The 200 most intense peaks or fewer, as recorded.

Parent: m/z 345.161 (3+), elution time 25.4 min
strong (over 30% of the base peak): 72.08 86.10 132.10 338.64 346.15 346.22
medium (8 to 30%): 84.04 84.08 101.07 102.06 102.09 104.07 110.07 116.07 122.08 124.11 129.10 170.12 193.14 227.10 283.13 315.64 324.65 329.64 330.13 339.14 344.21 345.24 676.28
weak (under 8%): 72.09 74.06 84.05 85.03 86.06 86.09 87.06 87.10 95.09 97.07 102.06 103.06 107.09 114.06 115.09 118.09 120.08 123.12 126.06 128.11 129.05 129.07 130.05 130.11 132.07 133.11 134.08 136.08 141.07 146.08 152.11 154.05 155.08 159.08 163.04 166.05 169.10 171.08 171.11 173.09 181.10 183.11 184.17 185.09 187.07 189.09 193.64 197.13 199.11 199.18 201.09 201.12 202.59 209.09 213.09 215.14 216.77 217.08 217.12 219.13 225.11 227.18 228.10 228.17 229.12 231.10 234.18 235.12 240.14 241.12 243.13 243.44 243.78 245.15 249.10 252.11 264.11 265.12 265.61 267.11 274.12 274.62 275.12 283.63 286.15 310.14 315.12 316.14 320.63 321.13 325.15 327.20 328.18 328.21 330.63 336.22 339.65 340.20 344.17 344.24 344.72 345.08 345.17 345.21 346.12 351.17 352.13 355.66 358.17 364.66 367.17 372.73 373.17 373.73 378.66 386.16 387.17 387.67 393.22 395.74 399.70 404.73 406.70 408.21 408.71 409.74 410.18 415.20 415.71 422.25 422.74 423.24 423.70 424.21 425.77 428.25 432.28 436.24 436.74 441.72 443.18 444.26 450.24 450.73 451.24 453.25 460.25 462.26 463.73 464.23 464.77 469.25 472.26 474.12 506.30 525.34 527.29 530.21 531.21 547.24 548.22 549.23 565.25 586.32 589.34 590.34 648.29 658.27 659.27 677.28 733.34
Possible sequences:
#1 HEHGSQPEL [99%]
Calculated mass: 1032.4625 Da; Share of listed intensity explained: 38%; Bond coverage: 7 of 8; Source protein: Gem-associated protein 5 (GEMIN5, Q8TEQ6); Residues: 588-596; Species: Homo sapiens; Observed mass: 1032.461 Da; Order taken from the database: H1-E2
Ion assignments:
132.10: y1 +L
267.11: b2 +HE
202.59: b3²⁺ +H
231.10: b4²⁺ +G
548.22: b5 +S
274.62: b5²⁺
676.28: b6 +Q
338.64: b6²⁺
387.17: b7²⁺ +P
243.13: y2-H2O
249.10: b2-H2O
386.16: b3-H2O
443.18: b4-H2O
530.21: b5-H2O
265.61: b5-H2O²⁺
658.27: b6-H2O
329.64: b6-H2O²⁺
330.13: b6-NH3²⁺
378.66: b7-NH3²⁺
648.29: a6
410.18: int(HGSQ)
84.04: E-H2O immonium
86.10: L/I immonium
101.07: Q immonium
102.06: E immonium
110.07: H immonium
87.10: L/I immonium+i
103.06: E immonium+i
133.11: y1+i
275.12: b5²⁺+i
330.63: b6-NH3²⁺+i
339.14: b6²⁺+i
339.65: b6²⁺+2i
387.67: b7²⁺+i
531.21: b5-H2O+i
549.23: b5+i
659.27: b6-H2O+i
677.28: b6+i

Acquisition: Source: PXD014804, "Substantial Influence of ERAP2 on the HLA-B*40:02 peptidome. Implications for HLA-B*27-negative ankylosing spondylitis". Sampled organism(s): Homo sapiens. HLA class I peptides immunopurified from 1x10^9 cells with W6/32 antibody, eluted with 1% TFA, 5 kDa filtered; Reprosil C18-Aqua capillary column, 180 min 7-40% acetonitrile gradient, Q Exactive Plus data-dependent MS/MS. Conditions of this sample: strain: HMy2.C1R transfected with HLA-B*40:02; material: B lymphoblastoid cells; extract: HLA class I-bound peptides (W6/32 immunoaffinity, acid elution). The samples were not digested with a protease. Tandem mass spectra were obtained by HCD.